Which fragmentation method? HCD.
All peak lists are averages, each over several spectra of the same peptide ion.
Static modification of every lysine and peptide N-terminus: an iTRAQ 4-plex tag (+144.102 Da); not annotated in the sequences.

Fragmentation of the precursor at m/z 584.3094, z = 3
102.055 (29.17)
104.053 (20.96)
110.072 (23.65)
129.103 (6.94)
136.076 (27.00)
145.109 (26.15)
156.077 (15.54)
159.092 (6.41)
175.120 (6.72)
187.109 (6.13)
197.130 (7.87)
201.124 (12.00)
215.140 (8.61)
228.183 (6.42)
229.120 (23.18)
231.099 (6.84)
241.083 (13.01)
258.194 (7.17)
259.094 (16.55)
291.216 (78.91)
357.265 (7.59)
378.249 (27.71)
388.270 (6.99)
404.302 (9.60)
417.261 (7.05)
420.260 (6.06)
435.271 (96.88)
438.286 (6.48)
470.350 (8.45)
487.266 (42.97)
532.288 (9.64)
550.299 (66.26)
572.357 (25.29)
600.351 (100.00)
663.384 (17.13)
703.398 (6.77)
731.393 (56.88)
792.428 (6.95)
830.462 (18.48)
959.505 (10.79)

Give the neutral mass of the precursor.
(m/z − 1.00728) × 3 = 1749.906 Da.

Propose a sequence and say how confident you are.
IDNLMVEELDGSK - 0.99

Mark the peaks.
291.22 -> y1, 378.25 -> y2, 435.27 -> y3, 550.30 -> y4, 663.38 -> y5, 792.43 -> y6, 258.19 -> b1, 487.27 -> b3, 600.35 -> b4, 731.39 -> b5, 830.46 -> b6, 959.51 -> b7, 417.26 -> y3-H2O, 532.29 -> y4-H2O, 572.36 -> a4, 703.40 -> a5, 201.12 -> internal VE-CO, 229.12 -> internal VE, 231.10 -> internal EE-CO, 241.08 -> internal EE-H2O, 259.09 -> internal EE, 102.06 -> Imm-E, 104.05 -> Imm-M, 145.11 -> cleaved tag

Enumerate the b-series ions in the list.
b1, b3, b4, b5, b6 and b7.

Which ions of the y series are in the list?
y1, y2, y3, y4, y5 and y6.

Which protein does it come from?
Enolase (ENO, Q8IJN7), residues 90 to 102.